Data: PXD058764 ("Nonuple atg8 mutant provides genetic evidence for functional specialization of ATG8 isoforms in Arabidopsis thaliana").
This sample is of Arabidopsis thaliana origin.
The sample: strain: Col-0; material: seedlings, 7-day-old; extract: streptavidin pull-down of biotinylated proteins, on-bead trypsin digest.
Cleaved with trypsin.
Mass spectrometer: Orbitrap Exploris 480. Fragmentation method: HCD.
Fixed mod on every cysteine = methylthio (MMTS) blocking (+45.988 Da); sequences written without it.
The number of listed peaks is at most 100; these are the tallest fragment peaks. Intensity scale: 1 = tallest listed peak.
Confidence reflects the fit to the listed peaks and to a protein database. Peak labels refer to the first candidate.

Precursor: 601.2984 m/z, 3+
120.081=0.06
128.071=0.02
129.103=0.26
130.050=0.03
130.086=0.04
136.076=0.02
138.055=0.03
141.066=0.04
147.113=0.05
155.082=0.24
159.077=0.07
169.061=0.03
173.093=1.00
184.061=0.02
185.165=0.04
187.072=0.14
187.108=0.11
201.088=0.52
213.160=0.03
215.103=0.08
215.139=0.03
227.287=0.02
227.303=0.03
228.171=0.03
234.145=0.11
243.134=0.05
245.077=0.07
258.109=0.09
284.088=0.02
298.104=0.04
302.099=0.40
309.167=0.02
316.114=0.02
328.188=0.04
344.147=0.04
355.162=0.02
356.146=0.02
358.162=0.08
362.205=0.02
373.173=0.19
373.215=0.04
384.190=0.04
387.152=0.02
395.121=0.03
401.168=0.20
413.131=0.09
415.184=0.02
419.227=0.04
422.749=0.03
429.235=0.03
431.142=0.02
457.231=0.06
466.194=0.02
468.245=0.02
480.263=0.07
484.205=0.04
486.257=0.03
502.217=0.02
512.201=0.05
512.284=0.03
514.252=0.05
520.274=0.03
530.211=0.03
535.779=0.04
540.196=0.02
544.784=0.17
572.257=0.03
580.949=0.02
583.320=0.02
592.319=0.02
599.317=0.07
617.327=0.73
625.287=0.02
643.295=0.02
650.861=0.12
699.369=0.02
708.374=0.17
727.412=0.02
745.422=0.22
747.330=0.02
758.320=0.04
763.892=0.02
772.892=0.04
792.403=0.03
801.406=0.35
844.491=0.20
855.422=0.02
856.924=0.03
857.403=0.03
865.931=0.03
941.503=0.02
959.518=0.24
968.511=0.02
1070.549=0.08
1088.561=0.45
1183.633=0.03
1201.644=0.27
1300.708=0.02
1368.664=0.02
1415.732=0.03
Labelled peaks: 173.093 -> a2, 617.327 -> y6, 201.088 -> b2, 1088.561 -> y10, 302.099 -> int. GED, 801.406 -> y15(2+), 1201.644 -> y11, 129.103 -> y1-18, 959.518 -> y9, 745.422 -> y7, 401.168 -> int. GEDV, 844.491 -> y8, 708.374 -> y13(2+), 544.784 -> y10(2+), 187.072 -> int. EG, 650.861 -> y12(2+), 187.108 -> int. DV-28, 234.145 -> y2, 258.109 -> b3, 1070.549 -> y10-18, 358.162 -> int. IED, 215.103 -> int. DV, 480.263 -> y9(2+), 245.077 -> int. ED, 599.317 -> y6-18, 159.077 -> int. TG, 457.231 -> int. EDVI, 147.113 -> y1, 243.134 -> int. IE, 535.779 -> y10-18(2+), 419.227 -> y4, 298.104 -> int. EGE-18, 344.147 -> int. EDV, 373.215 -> y7(2+), 384.190 -> int. PTGQ, 328.188 -> int. DVI, 185.165 -> int. VI-28, 141.066 -> int. TG-18, 772.892 -> y14(2+), 130.086 -> y1-17, 213.160 -> int. VI, 1183.633 -> y11-18, 520.274 -> y5, 422.749 -> y8(2+), 792.403 -> y15-18(2+), 228.171 -> int. VK, 856.924 -> y16-18(2+), 169.061 -> int. EG-18, 215.139 -> int. IE-28, 1415.732 -> y13, 865.931 -> y16(2+), 387.152 -> b4, 431.142 -> int. EGED, 699.369 -> y13-18(2+), 763.892 -> y14-18(2+), 727.412 -> y7-18, 309.167 -> y6(2+), 592.319 -> y11-18(2+), 284.088 -> int. GED-18, 1300.708 -> y12, 941.503 -> y9-18, 316.114 -> int. EGE, 362.205 -> y3
First choice: AEGEDVIEDVKPTGQSK
ID confidence: 99%
Chemical formula: C75H124N20O31; Calculated monoisotopic mass: 1800.8741 Da; Error: -0.4 ppm; Share of listed intensity explained: 84%; Order not shown by the fragments: none